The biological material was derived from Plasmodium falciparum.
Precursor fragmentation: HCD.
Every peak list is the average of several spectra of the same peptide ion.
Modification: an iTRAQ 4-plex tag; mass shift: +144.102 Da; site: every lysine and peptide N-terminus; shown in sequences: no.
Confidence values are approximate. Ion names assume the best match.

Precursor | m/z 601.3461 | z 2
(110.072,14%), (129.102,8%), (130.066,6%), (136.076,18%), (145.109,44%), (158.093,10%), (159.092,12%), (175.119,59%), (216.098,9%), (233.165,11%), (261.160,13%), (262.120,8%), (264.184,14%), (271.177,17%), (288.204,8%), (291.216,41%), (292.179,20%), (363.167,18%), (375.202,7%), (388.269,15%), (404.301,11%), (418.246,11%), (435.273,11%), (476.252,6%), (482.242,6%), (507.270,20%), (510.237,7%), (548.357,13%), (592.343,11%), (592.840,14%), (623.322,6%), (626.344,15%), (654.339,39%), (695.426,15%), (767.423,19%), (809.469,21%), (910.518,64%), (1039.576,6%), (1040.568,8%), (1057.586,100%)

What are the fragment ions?
175.12 y1, 288.20 y2, 435.27 y3, 548.36 y4, 695.43 y5, 809.47 y6, 910.52 y7, 292.18 b1, 507.27 b3, 654.34 b4, 767.42 b5, 158.09 y1-NH3, 271.18 y2-NH3, 418.25 y3-NH3, 264.18 a1, 626.34 a4, 592.34 prec-H2O^2+, 592.84 prec-NH3^2+, 216.10 int TN, 233.17 int FL-CO, 261.16 int FL, 262.12 int NF, 363.17 int TNF, 375.20 int NFL, 476.25 int TNFL, 145.11 tag ion

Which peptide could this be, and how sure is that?
FTNFLFLR
Probability correct: 99%
Other contenders: -

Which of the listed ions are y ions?
y1, y2, y3, y4, y5, y6 and y7.

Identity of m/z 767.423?
That peak, m/z 767.423, is b5: the first 5 residues (FTNFL), charge 1+.

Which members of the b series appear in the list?
b1, b3, b4 and b5.